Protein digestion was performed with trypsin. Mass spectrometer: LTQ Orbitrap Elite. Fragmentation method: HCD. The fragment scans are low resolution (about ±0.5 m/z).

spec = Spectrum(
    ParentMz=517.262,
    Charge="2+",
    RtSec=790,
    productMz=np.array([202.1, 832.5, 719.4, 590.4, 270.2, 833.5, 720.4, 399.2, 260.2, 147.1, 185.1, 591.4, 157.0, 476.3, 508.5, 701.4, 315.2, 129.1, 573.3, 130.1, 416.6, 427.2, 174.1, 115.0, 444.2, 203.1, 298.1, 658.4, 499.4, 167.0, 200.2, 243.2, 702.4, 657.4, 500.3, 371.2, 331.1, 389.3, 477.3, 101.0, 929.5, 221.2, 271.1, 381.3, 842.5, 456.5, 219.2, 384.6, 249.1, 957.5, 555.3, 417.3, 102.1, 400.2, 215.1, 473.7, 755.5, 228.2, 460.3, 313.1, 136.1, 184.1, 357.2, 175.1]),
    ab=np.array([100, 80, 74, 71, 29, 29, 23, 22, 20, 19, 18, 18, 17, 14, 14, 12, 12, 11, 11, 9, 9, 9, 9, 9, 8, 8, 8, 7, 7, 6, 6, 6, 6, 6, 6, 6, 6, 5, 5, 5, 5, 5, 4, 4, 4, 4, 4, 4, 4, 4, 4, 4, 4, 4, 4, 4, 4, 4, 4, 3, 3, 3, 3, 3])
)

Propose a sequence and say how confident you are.
1. SNLENSELK 0.99

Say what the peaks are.
129.1: y1-H2O
147.1: y1
174.1: a2
184.1: b2-H2O
185.1: b2-NH3
202.1: b2
243.2: y2-NH3
260.2: y2
298.1: b3-NH3
315.2: b3
371.2: y3-H2O
389.3: y3
416.6: y7²⁺
427.2: b4-NH3
444.2: b4
476.3: y4
477.3: y4+i
508.5: p-H2O²⁺
573.3: y5-NH3
590.4: y5
591.4: y5+i
701.4: y6-H2O
719.4: y6
720.4: y6+i
832.5: y7
833.5: y7+i
929.5: y8-NH3

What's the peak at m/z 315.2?
m/z 315.2, ion b3, the first 3 residues (SNL), charge 1+.

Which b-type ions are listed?
b2, b3 and b4.